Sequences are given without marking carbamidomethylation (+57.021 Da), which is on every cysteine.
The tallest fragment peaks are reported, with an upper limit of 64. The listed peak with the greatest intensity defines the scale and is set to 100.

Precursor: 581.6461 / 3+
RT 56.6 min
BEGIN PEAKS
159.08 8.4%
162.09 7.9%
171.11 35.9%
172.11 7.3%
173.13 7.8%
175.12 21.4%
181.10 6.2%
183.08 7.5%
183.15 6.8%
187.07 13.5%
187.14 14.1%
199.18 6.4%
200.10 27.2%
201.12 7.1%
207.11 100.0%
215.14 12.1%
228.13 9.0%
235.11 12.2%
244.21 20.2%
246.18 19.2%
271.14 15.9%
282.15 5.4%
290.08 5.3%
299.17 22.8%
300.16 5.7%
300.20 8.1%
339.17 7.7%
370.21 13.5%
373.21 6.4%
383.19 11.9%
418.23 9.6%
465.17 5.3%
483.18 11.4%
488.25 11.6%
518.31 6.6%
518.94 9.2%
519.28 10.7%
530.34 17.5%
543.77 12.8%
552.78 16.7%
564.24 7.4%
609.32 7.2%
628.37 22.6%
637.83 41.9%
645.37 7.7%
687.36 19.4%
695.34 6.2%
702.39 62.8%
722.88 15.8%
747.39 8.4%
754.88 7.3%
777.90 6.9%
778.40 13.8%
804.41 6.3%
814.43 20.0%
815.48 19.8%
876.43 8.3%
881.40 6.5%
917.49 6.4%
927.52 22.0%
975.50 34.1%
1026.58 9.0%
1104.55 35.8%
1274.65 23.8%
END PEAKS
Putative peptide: VAQAVGIECIGDLNKR [firm, 99%]
Error: +1.1 ppm
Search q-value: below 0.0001
Organism: Entamoeba histolytica
Measured neutral mass: 1741.916 Da
Residues the ladder does not order: V1-A2, L13-K15
Assignments: 175.12 is y1 | 530.34 is y4 | 645.37 is y5 | 702.39 is y6 | 815.48 is y7 | 975.50 is y8 | 488.25 is y8++ | 1104.55 is y9 | 552.78 is y9++ | 609.32 is y10++ | 1274.65 is y11 | 637.83 is y11++ | 687.36 is y12++ | 722.88 is y13++ | 171.11 is b2 | 299.17 is b3 | 370.21 is b4 | 543.77 is y9-H2O++ | 777.90 is y14-H2O++ | 778.40 is y14-NH3++ | 282.15 is b3-NH3 | 172.11 is internal AQ-CO | 200.10 is internal AQ | 228.13 is internal LN | 271.14 is internal AQA | 290.08 is internal EC | 300.16 is internal GIE
Probable second peptide in the scan: SFEDTHVIGEPIGDVK/3 at m/z 581.62, with 235.11 is b2 | 246.18 is y2 | 418.23 is y4 | 628.37 is y6 | 814.43 is y8 | 927.52 is y9 | 1026.58 is y10

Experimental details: This sample is of Entamoeba histolytica HM-1:IMSS origin. Experimental condition: strain: HM-1:IMSS; material: trophozoites; genotype: HA-EhRacM overexpression; treatment: DSP crosslinking; medium: BIS medium; extract: anti-HA co-immunoprecipitation eluate. The sample was digested using trypsin. What were the spectra measured on? Orbitrap Fusion Lumos.